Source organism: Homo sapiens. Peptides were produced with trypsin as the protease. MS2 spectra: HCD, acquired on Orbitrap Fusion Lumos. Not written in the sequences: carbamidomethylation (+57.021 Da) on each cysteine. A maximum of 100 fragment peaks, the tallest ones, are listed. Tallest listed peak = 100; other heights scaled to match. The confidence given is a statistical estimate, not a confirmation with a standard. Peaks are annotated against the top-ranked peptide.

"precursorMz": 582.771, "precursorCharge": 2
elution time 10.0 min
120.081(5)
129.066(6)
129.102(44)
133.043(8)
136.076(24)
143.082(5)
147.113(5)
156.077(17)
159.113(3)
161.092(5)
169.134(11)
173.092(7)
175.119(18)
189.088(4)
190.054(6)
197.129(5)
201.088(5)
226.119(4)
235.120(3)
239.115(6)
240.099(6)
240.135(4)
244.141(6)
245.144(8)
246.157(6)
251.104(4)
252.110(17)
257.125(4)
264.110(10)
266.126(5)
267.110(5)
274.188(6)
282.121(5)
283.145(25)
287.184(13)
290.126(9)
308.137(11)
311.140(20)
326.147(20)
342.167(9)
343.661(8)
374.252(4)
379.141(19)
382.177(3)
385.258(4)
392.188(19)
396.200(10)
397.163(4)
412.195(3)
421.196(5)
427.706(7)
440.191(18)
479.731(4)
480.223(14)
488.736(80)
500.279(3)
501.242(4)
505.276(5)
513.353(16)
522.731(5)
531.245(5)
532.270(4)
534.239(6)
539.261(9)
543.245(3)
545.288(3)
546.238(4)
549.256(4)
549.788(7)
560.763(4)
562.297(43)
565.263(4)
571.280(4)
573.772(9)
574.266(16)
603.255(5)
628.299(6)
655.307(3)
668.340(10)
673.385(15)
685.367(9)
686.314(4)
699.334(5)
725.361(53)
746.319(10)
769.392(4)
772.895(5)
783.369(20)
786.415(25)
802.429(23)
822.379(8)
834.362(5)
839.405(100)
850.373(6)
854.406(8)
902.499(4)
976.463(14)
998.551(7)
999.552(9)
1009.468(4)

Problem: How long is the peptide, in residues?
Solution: Peptide length = 10 residues.

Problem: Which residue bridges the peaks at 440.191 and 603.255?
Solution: Spacing 163.064 -> tyrosine (Y), residue mass 163.063.

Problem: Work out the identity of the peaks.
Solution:
ion	m/z
y1 +R	175.119
y4 +TTQ	505.276
y5 +G	562.297
y6 +Y	725.361
y7 +N	839.405
y8 +H	976.463
y8^2	488.736
y9^2 +T	539.261
b2 +ST	189.088
b3 +H	326.147
b4 +N	440.191
b5 +Y	603.255
y7-17	822.379
y8-18^2	479.731
y8-17^2	480.223
b3-18	308.137
a2	161.092
a4	412.195
p-18^2	573.772
p-17^2	574.266
internal TH	239.115
internal HN	252.110
imm. Y	136.076

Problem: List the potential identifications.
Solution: STHNYGTTQR
Confidence: 99%
Other candidates: none

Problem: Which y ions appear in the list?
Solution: y1, y4, y5, y6, y7, y8 and y9.

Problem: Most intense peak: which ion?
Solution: Assignment for m/z 839.405: y7, i.e. the last 7 residues (NYGTTQR), charge 1+.

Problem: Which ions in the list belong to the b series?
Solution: b2, b3, b4 and b5.